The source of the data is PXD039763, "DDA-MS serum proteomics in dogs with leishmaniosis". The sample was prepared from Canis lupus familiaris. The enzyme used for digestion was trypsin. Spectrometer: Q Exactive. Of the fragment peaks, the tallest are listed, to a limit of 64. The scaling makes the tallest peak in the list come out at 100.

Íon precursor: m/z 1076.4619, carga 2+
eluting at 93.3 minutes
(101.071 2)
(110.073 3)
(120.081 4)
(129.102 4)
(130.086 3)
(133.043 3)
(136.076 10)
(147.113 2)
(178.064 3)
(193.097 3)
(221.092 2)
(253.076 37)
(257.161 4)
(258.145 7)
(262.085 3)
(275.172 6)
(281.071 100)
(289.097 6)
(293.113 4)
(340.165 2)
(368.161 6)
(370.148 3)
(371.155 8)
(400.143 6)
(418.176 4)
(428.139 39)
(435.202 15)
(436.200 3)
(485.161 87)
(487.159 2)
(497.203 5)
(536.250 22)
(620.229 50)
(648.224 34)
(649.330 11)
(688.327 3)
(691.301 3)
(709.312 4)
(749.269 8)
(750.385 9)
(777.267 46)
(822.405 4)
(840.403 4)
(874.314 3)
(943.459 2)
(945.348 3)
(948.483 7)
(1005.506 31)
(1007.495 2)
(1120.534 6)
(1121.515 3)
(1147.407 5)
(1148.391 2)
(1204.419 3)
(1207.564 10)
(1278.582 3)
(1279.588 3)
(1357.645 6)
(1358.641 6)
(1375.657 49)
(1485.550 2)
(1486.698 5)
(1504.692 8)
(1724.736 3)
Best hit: C[+39.9949]HFGYEPASDGPTTLTC[+57.0215]QK, probability 0.75
Observed mass: 2150.909 Da
Peaks accounted for:
(101.071 2) imm. Q
(110.073 3) imm. H
(120.081 4) imm. F
(129.102 4) y1-18
(130.086 3) y1-17
(133.043 3) imm. C(cam)
(136.076 10) imm. Y
(147.113 2) y1
(178.064 3) ?
(193.097 3) int. GY-28
(221.092 2) int. GY
(253.076 37) a2
(257.161 4) y2-18
(258.145 7) y2-17
(262.085 3) int. TC[+57.0215]
(275.172 6) y2
(281.071 100) b2
(289.097 6) int. C[+57.0215]Q
(293.113 4) int. YE
(340.165 2) ?
(368.161 6) int. FGY
(370.148 3) ?
(371.155 8) int. PASD
(400.143 6) a3
(418.176 4) y3-17
(428.139 39) b3
(435.202 15) y3
(436.200 3) ?
(485.161 87) b4
(487.159 2) ?
(497.203 5) int. FGYE
(536.250 22) y4
(620.229 50) a5
(648.224 34) b5
(649.330 11) y5
(688.327 3) y13^2
(691.301 3) ?
(709.312 4) ?
(749.269 8) a6
(750.385 9) y6
(777.267 46) b6
(822.405 4) ?
(840.403 4) ?
(874.314 3) b7
(943.459 2) ?
(945.348 3) b8
(948.483 7) y8
(1005.506 31) y9
(1007.495 2) ?
(1120.534 6) y10
(1121.515 3) ?
(1147.407 5) b10
(1148.391 2) ?
(1204.419 3) ?
(1207.564 10) y11
(1278.582 3) ?
(1279.588 3) ?
(1357.645 6) y13-18
(1358.641 6) y13-17
(1375.657 49) y13
(1485.550 2) ?
(1486.698 5) y14-18
(1504.692 8) y14
(1724.736 3) ?